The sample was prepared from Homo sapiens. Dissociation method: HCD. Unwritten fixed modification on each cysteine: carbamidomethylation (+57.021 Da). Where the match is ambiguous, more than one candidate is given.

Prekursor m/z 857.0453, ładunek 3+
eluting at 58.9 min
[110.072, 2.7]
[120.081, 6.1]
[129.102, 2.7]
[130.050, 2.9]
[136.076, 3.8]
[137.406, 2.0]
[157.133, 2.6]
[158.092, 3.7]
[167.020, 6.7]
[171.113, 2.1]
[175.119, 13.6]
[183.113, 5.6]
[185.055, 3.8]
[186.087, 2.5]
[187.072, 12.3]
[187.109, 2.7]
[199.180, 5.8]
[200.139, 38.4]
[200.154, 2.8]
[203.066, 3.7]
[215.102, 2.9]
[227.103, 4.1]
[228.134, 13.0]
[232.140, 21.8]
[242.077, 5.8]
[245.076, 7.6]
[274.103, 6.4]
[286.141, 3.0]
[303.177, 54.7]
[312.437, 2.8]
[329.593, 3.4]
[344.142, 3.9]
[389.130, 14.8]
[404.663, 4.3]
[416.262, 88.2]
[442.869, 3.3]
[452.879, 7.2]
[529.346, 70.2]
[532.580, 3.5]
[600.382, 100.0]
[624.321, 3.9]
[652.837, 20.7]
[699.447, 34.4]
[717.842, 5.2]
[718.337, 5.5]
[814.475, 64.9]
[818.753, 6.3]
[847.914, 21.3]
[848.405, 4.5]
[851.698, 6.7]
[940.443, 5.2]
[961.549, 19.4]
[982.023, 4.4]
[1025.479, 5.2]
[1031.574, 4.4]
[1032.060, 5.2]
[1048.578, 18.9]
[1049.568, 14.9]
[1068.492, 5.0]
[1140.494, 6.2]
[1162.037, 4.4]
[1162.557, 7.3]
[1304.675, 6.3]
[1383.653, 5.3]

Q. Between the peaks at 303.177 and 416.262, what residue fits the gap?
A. gap=113.085; residue=leucine or isoleucine (L/I); residue mass=113.084

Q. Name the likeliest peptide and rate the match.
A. LCCVDEVDSGEPCSFDVAIIAGR
Match probability: 99%

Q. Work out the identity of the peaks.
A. y1 = 175.119, y2 = 232.140, y3 = 303.177, y4 = 416.262, y5 = 529.346, y6 = 600.382, y7 = 699.447, y8 = 814.475, y9 = 961.549, y10 = 1048.578, y20++ = 1068.492, y1-NH3 = 158.092, internal VA = 171.113, internal DS-H2O = 185.055, internal GE = 187.072, internal VD-CO = 187.109, internal DS = 203.066, internal VD = 215.102, internal EP = 227.103, internal DE = 245.076, internal SGE = 274.103, internal DVA = 286.141, internal VDE = 344.142, internal DSGE = 389.130, immonium F = 120.081